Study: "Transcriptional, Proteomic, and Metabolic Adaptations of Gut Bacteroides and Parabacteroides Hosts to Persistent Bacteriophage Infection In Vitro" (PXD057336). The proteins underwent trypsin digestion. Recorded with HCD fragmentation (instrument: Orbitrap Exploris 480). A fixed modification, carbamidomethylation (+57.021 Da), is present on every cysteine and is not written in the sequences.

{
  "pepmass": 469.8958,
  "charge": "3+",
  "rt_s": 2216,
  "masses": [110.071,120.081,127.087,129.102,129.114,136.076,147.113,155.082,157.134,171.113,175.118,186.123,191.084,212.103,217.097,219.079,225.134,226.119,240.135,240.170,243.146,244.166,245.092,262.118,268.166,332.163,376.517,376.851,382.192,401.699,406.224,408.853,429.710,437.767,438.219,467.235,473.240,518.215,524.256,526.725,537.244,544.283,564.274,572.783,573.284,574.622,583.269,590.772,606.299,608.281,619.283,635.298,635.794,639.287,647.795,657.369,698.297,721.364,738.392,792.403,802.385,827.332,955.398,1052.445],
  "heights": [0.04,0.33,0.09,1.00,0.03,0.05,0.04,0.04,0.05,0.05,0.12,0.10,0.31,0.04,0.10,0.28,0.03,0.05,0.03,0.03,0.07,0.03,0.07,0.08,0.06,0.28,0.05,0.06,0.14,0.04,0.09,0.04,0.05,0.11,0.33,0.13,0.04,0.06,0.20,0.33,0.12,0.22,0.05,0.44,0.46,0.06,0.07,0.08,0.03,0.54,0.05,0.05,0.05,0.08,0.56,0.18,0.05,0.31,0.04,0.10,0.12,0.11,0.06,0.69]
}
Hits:
- IGGKPQEDNMYR	99%
Modifications: none | Molecular formula: C59H94N18O20S | Calculated mass: 1406.6612 Da | Error: +3.1 ppm | Share of listed intensity explained: 31% | Backbone bonds with an ion: 9 of 11 | Neutral mass: 1406.666 Da | Order taken from the database: N9-Y11
Ions assigned:
1052.445: y8
647.795: y11++
608.281: b11-H2O++
526.725: y8++
175.118: y1
827.332: y6
639.287: y11-NH3++
590.772: y9++
243.146: int GGK
583.269: y4
955.398: y7
518.215: y8-NH3++
619.283: y10++
698.297: y5
136.076: imm. Y
171.113: b2
129.114: imm. R
Likely co-fragmented peptide: M(+15.99)AIANTM(+15.99)R, 2+, precursor 470.22. Ions: b2 219.079, b3 332.163, y4 537.244, y6 721.364, y7 792.403